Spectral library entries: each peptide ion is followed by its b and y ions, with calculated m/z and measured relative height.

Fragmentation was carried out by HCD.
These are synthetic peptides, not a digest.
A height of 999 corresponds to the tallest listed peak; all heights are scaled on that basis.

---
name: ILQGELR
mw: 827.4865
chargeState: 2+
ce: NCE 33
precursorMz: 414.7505
mzs: [175.119, 227.175, 288.203, 301.666, 358.208, 417.246, 474.267, 602.326, 715.410]
intensities: [190, 120, 290, 10, 20, 20, 430, 999, 350]
annotation: ["y1", "b2", "y2", "y5^2", "y6^2", "y3", "y4", "y5", "y6"]

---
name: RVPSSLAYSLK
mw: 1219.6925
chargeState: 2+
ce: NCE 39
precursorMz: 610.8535
mzs: [147.113, 256.177, 260.197, 320.692, 347.229, 356.211, 440.262, 481.259, 483.269, 510.292, 527.294, 581.329, 640.378, 711.415, 781.445, 868.477, 874.478, 961.510, 965.530, 1074.594]
intensities: [639, 100, 260, 90, 210, 80, 30, 20, 10, 100, 340, 40, 539, 999, 10, 20, 220, 360, 40, 70]
annotation: ["y1", "b2", "y2", "b6^2", "y3", "b7^2", "b4", "b9^2", "y9^2", "y4", "b5", "y5", "b6", "b7", "y7", "y8", "b8", "b9", "y9", "b10"]

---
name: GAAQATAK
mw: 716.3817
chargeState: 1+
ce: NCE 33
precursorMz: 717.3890
mzs: [129.066, 147.113, 200.103, 218.150, 319.198, 328.162, 390.235, 399.199, 500.246, 518.293, 571.283, 589.330, 660.367]
intensities: [90, 230, 939, 260, 999, 470, 809, 420, 330, 270, 180, 340, 30]
annotation: ["b2", "y1", "b3", "y2", "y3", "b4", "y4", "b5", "b6", "y5", "b7", "y6", "y7"]

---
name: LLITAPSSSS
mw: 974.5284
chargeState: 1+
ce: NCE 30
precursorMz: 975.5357
mzs: [227.175, 280.114, 340.259, 367.146, 441.307, 464.199, 512.344, 535.236, 636.284, 749.368, 783.461]
intensities: [200, 50, 40, 30, 50, 999, 60, 160, 30, 20, 40]
annotation: ["b2", "y3", "b3", "y4", "b4", "y5", "b5", "y6", "y7", "y8", "b8"]

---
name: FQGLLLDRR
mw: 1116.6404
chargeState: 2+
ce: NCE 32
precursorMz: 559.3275
mzs: [175.119, 276.134, 331.220, 333.156, 421.764, 446.240, 485.793, 559.324, 787.435, 842.521]
intensities: [40, 40, 100, 30, 20, 20, 20, 999, 20, 10]
annotation: ["y1", "b2", "y2", "b3", "y7^2", "b4", "y8^2", "b5", "b7", "y7"]

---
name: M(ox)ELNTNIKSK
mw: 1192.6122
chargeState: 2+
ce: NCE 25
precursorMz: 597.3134
mzs: [147.113, 234.145, 277.085, 362.240, 390.169, 402.732, 459.274, 475.324, 504.212, 523.796, 524.261, 589.367, 605.260, 690.414, 719.303, 804.457, 832.387, 917.541, 960.482, 1046.584, 1047.514]
intensities: [148, 636, 772, 465, 772, 23, 193, 114, 182, 45, 45, 216, 91, 431, 91, 999, 284, 942, 79, 125, 79]
annotation: ["y1", "y2", "b2", "y3", "b3", "y7^2", "y8^2", "y4", "b4", "y9^2", "b9^2", "y5", "b5", "y6", "b6", "y7", "b7", "y8", "b8", "y9", "b9"]

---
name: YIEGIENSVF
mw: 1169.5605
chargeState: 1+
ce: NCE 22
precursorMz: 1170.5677
mzs: [463.219, 576.303, 595.272, 705.345, 765.378, 819.388, 894.420, 906.420, 1005.489]
intensities: [140, 240, 130, 360, 120, 260, 200, 519, 999]
annotation: ["b4", "b5", "y5", "b6", "y7", "b7", "y8", "b8", "b9"]

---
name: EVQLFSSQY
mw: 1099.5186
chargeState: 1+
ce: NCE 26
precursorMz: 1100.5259
mzs: [310.140, 357.177, 397.172, 470.261, 484.204, 617.329, 631.272, 704.361, 744.356, 791.393, 872.415, 919.452]
intensities: [130, 849, 90, 999, 70, 779, 370, 390, 210, 110, 180, 230]
annotation: ["y2", "b3", "y3", "b4", "y4", "b5", "y5", "b6", "y6", "b7", "y7", "b8"]

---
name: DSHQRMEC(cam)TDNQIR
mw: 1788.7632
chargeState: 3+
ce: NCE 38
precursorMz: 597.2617
mzs: [175.119, 203.066, 288.203, 312.646, 340.125, 378.166, 416.262, 442.688, 468.184, 518.230, 522.703, 530.305, 573.227, 624.285, 630.740, 645.331, 661.801, 687.762, 725.830, 746.379, 755.325, 794.359, 837.875, 884.368, 906.410, 1035.452, 1044.399, 1166.493, 1260.473]
intensities: [519, 50, 130, 290, 150, 40, 130, 130, 70, 150, 60, 879, 50, 90, 70, 470, 330, 40, 999, 370, 30, 270, 20, 80, 330, 130, 10, 90, 10]
annotation: ["y1", "b2", "y2", "b5^2", "b3", "b6^2", "y3", "b7^2", "b4", "y8^2", "b8^2", "y4", "b9^2", "b5", "b10^2", "y5", "y10^2", "b11^2", "y11^2", "y6", "b6", "y12^2", "y13^2", "b7", "y7", "y8", "b8", "y9", "b10"]

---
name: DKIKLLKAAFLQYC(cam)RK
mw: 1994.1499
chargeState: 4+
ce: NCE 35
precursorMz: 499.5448
mzs: [147.113, 232.126, 244.129, 299.700, 303.214, 313.658, 356.242, 357.213, 376.909, 377.687, 414.604, 420.289, 428.901, 434.229, 455.808, 463.245, 466.596, 485.308, 504.290, 507.763, 543.282, 546.989, 564.861, 578.800, 584.683, 598.392, 621.403, 626.308, 642.848, 685.432, 699.390, 711.476, 754.366, 755.932, 819.979, 839.571, 867.451, 910.608, 1014.519, 1085.556, 1156.593]
intensities: [120, 30, 370, 50, 80, 220, 40, 270, 20, 110, 10, 130, 140, 230, 80, 470, 20, 100, 50, 310, 430, 280, 320, 999, 400, 150, 170, 999, 470, 40, 140, 150, 470, 250, 50, 30, 120, 20, 60, 40, 40]
annotation: ["y1", "y3^2", "b2", "b5^2", "y2", "y4^2", "b6^2", "b3", "b10^3", "y5^2", "b11^3", "b7^2", "y10^3", "y6^2", "b8^2", "y3", "y11^3", "b4", "y12^3", "y7^2", "y8^2", "y13^3", "b10^2", "y9^2", "y14^3", "b5", "b11^2", "y4", "y10^2", "b12^2", "y11^2", "b6", "y5", "y12^2", "y13^2", "b7", "y6", "b8", "y7", "y8", "y9"]